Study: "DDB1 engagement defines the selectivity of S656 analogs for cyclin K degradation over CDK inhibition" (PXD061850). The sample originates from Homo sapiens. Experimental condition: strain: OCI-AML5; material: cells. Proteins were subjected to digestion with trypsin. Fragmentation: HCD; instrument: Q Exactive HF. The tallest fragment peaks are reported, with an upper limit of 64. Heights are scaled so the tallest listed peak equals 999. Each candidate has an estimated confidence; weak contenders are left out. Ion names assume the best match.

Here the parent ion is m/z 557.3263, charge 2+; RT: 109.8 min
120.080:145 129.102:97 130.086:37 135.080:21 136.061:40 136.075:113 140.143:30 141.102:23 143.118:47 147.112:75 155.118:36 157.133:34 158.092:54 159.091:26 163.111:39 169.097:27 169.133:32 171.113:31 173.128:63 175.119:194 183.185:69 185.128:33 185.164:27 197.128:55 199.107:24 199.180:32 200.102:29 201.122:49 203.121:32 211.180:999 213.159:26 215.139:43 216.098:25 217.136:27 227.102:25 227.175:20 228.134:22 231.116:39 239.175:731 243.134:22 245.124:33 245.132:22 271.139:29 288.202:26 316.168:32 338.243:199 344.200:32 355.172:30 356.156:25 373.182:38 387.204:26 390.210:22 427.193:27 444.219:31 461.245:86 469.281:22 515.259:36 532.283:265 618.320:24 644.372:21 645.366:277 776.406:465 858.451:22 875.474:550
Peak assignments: 175.119 is y1, 390.210 is y3, 461.245 is y4, 532.283 is y5, 645.366 is y6, 776.406 is y7, 875.474 is y8, 239.175 is b2, 338.243 is b3, 469.281 is b4, 158.092 is y1-NH3, 245.124 is y2-NH3, 373.182 is y3-NH3, 444.219 is y4-NH3, 515.259 is y5-NH3, 858.451 is y8-NH3, 211.180 is a2, 157.133 is int. LA-CO, 185.128 is int. LA, 185.164 is int. LV-CO, 200.102 is int. AQ, 203.121 is int. VM-CO, 213.159 is int. LV, 216.098 is int. QS, 217.136 is int. ML-CO, 231.116 is int. VM, 245.132 is int. ML, 271.139 is int. AAQ, 316.168 is int. MLA, 344.200 is int. LVM, 387.204 is int. MLAA
Proposed peptides:
  [+26.0157]-VLVMLAAQSR [0.85]
Modifications: an acetaldehyde adduct on the N-terminus
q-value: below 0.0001
Organism: Homo sapiens
Order taken from the database: V1-L2, Q8-S9